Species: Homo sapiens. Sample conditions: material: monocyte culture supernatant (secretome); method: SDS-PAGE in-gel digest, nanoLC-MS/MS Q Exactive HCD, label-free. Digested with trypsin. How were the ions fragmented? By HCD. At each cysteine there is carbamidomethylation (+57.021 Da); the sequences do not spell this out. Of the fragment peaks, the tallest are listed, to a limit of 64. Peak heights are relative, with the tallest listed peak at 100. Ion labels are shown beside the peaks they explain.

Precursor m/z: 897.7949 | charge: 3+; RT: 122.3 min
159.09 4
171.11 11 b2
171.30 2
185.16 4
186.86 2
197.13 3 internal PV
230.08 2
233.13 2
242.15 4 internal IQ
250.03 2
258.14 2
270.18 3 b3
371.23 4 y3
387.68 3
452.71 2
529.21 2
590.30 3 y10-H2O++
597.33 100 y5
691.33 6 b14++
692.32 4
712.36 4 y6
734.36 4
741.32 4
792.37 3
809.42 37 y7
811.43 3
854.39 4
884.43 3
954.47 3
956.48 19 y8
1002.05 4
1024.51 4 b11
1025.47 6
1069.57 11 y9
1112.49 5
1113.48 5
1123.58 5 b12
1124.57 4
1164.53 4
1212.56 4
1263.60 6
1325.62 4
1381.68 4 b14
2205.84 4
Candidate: AVVSGDSSAHLVEEIQLFPDPEPVR
Match confidence: 0.90
Mods: none | Molecular formula: C119H187N31O40 | Calculated mass: 2690.3552 Da | Share of listed intensity explained: 68% | Protein: Semaphorin-4A (SEMA4A, Q9H3S1) | Location: 446-470